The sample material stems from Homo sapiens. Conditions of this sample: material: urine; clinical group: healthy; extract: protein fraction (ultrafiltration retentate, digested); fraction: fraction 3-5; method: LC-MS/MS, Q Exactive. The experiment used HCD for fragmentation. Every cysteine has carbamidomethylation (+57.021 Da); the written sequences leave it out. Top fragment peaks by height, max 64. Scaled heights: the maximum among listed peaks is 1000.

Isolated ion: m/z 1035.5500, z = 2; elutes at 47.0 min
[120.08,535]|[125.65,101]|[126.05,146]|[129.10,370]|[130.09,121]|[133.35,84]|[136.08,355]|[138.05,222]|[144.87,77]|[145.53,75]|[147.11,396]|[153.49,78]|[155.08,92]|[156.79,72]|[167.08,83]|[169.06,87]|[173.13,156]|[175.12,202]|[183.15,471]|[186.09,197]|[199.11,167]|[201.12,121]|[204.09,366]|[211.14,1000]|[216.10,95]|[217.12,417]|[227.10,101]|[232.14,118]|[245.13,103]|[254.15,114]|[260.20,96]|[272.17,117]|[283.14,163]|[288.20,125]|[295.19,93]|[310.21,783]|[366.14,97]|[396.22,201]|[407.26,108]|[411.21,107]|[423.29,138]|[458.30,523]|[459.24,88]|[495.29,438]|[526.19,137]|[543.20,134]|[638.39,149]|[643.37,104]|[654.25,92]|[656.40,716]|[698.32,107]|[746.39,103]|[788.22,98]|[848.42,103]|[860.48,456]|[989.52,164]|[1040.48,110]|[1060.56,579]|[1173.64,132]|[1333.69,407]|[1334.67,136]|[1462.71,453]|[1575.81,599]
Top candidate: GQPLVLECIAEGFPTPTIK
Certainty: near certain
Formula: C94H152N22O28S
Theoretical neutral mass: 2069.0867 Da
Cleavages seen: 14 of 18
Protein's organism: Homo sapiens
Neutral mass: 2069.085 Da
Order not shown by the fragments: G1-Q2, G12-F13, P14-T15, P16-T17
Fragment ions:
m/z 211.14: internal-PL
m/z 310.21: internal-PLV
m/z 656.40: y6
m/z 1575.81: y14
m/z 1060.56: y10
m/z 120.08: imm F
m/z 458.30: y4
m/z 183.15: internal-PL-28
m/z 860.48: y8
m/z 1462.71: y13
m/z 495.29: b5
m/z 1333.69: y12
m/z 147.11: y1
m/z 129.10: y1-18
m/z 396.22: b4
m/z 186.09: b2
m/z 199.11: internal-PT
m/z 989.52: y9
m/z 283.14: b3
m/z 638.39: y6-18
m/z 423.29: internal-PLVL
m/z 1173.64: y11
m/z 130.09: y1-17
m/z 245.13: internal-FP
m/z 260.20: y2
m/z 169.06: b2-17